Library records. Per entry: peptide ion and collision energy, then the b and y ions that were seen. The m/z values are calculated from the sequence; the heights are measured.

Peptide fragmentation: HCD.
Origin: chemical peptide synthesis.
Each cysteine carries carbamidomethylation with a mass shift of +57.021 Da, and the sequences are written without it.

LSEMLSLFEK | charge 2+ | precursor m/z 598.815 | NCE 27
	(147.113, 110) "y_1"
	(201.123, 599) "b_2"
	(276.155, 90) "y_2"
	(330.166, 310) "b_3"
	(368.716, 40) "y_6(2+)"
	(423.224, 250) "y_3"
	(434.236, 30) "y_7(2+)"
	(461.206, 180) "b_4"
	(498.757, 40) "y_8(2+)"
	(536.308, 170) "y_4"
	(542.273, 40) "y_9(2+)"
	(574.291, 40) "b_5"
	(623.340, 769) "y_5"
	(661.323, 20) "b_6"
	(736.424, 709) "y_6"
	(867.464, 779) "y_7"
	(996.507, 999) "y_8"
	(1083.539, 949) "y_9"

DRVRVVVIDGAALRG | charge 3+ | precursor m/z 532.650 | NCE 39
	(232.140, 40) "y_2"
	(264.156, 250) "b_4(2+)"
	(272.135, 40) "b_2"
	(313.690, 50) "b_5(2+)"
	(345.224, 60) "y_3"
	(363.224, 120) "b_6(2+)"
	(371.204, 20) "b_3"
	(412.759, 140) "b_7(2+)"
	(416.262, 200) "y_4"
	(469.301, 240) "b_8(2+)"
	(487.299, 150) "y_5"
	(526.814, 539) "b_9(2+)"
	(527.305, 370) "b_4"
	(544.320, 999) "y_6"
	(555.325, 190) "b_10(2+)"
	(590.844, 390) "b_11(2+)"
	(626.373, 310) "b_5"
	(659.347, 699) "y_7"
	(662.907, 110) "y_13(2+)"
	(682.904, 70) "b_13(2+)"
	(772.431, 300) "y_8"
	(871.500, 110) "y_9"
	(970.568, 40) "y_10"
	(1069.636, 20) "y_11"

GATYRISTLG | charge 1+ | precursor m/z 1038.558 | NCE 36
	(129.066, 50) "b_2"
	(189.123, 70) "y_2"
	(230.114, 829) "b_3"
	(393.177, 110) "b_4"
	(549.278, 999) "b_5"
	(646.388, 110) "y_6"
	(662.362, 100) "b_6"
	(749.394, 100) "b_7"
	(809.452, 150) "y_7"
	(850.442, 100) "b_8"
	(963.526, 130) "b_9"
	(981.536, 190) "y_9"

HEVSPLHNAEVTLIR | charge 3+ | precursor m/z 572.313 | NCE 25
	(175.119, 110) "y_1"
	(267.109, 490) "b_2"
	(275.635, 20) "b_5(2+)"
	(288.203, 30) "y_2"
	(366.177, 90) "b_3"
	(400.706, 839) "b_7(2+)"
	(401.287, 20) "y_3"
	(453.209, 130) "b_4"
	(457.728, 949) "b_8(2+)"
	(493.246, 599) "b_9(2+)"
	(502.335, 190) "y_4"
	(526.796, 699) "y_9(2+)"
	(557.767, 420) "b_10(2+)"
	(601.403, 320) "y_5"
	(607.302, 180) "b_11(2+)"
	(631.864, 360) "y_11(2+)"
	(657.826, 130) "b_12(2+)"
	(663.346, 749) "b_6"
	(675.380, 420) "y_12(2+)"
	(714.367, 80) "b_13(2+)"
	(724.915, 999) "y_13(2+)"
	(730.446, 450) "y_6"
	(789.436, 869) "y_14(2+)"
	(800.405, 70) "b_7"
	(801.483, 599) "y_7"
	(915.526, 889) "y_8"
	(1052.585, 90) "y_9"

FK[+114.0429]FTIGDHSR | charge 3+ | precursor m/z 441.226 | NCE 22
	(175.119, 10) "y_1"
	(200.109, 180) "y_3(2+)"
	(257.622, 50) "y_4(2+)"
	(262.151, 90) "y_2"
	(286.133, 300) "y_5(2+)"
	(319.668, 20) "b_4(2+)"
	(342.675, 160) "y_6(2+)"
	(390.214, 210) "b_2"
	(393.199, 150) "y_7(2+)"
	(399.210, 180) "y_3"
	(466.733, 999) "y_8(2+)"
	(514.237, 120) "y_4"
	(530.764, 60) "b_8(2+)"
	(571.258, 729) "y_5"
	(587.802, 300) "y_9(2+)"
	(638.330, 310) "b_4"
	(684.342, 140) "y_6"
	(751.414, 60) "b_5"
	(785.390, 60) "y_7"
	(808.435, 20) "b_6"
	(923.462, 40) "b_7"
	(932.458, 40) "y_8"